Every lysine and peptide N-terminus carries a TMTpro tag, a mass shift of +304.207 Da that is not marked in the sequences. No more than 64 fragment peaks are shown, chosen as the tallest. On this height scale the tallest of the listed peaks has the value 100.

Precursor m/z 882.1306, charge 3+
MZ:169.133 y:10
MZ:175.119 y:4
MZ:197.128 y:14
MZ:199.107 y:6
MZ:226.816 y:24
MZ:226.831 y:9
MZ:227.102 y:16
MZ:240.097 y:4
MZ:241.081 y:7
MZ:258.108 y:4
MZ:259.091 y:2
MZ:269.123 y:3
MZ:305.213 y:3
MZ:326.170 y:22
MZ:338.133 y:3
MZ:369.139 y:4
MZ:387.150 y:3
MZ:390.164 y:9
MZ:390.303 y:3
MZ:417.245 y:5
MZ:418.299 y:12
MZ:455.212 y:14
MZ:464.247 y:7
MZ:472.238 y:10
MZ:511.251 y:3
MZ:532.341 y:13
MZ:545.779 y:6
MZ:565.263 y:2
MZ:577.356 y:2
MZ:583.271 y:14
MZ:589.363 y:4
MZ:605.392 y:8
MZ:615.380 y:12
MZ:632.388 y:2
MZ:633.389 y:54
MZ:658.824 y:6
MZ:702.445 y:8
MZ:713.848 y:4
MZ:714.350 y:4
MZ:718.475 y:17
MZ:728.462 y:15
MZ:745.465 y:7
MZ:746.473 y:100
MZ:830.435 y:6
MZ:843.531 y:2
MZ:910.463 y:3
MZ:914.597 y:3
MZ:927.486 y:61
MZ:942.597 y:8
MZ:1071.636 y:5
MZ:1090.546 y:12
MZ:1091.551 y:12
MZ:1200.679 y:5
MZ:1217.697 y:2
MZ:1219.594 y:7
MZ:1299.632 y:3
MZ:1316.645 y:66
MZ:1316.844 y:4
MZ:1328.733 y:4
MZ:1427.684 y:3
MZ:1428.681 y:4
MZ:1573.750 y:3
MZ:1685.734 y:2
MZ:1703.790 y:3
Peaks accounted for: 175.119 -> y1+ +R, 417.245 -> y3+ +LE, 830.435 -> y7+, 927.486 -> y8+ +P, 464.247 -> y8++, 1090.546 -> y9+ +Y, 545.779 -> y9++, 1219.594 -> y10+ +E, 1316.645 -> y11+ +P, 658.824 -> y11++, 1573.750 -> y13+ +EQ, 418.299 -> b1+ +I, 532.341 -> b2+ +N, 633.389 -> b3+ +T, 746.473 -> b4+ +I, 843.531 -> b5+ +P, 942.597 -> b6+ +V, 1071.636 -> b7+ +E, 1200.679 -> b8+ +E, 1328.733 -> b9+ +Q, 910.463 -> y8-NH3+, 1299.632 -> y11-NH3+, 1427.684 -> y12-NH3+, 713.848 -> y12-H2O++, 714.350 -> y12-NH3++, 615.380 -> b3-H2O+, 728.462 -> b4-H2O+, 390.303 -> a1+, 605.392 -> a3+, 718.475 -> a4+, 914.597 -> a6+, 169.133 -> internal PV-CO, 197.128 -> internal PV, 199.107 -> internal PE-CO, 227.102 -> internal PE, 240.097 -> internal EQ-H2O, 241.081 -> internal EE-H2O, 258.108 -> internal EQ, 259.091 -> internal EE, 269.123 -> internal PGN, 326.170 -> internal PVE, 369.139 -> internal EEQ-H2O, 387.150 -> internal EEQ, 390.164 -> internal PEY, 455.212 -> internal PVEE, 511.251 -> internal PGNLE, 583.271 -> internal PVEEQ, 305.213 -> whole tag, 1091.551 -> y9+ iso1, 1428.681 -> y12-NH3+ iso1
Peptide: INTIPVEEQPEYPGNLELER
Certainty: 99%
Not ruled out: none
Mods: only the fixed ones
Molecular formula: C111[13C]7H187N27[15N]2O39
Precursor mass error: -0.6 ppm
Cleavages seen: 15 of 19
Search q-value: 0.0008
Residues whose order the peaks leave open: G14-E17, L18-E19

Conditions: Digestion: trypsin. Acquired on Orbitrap Fusion Lumos.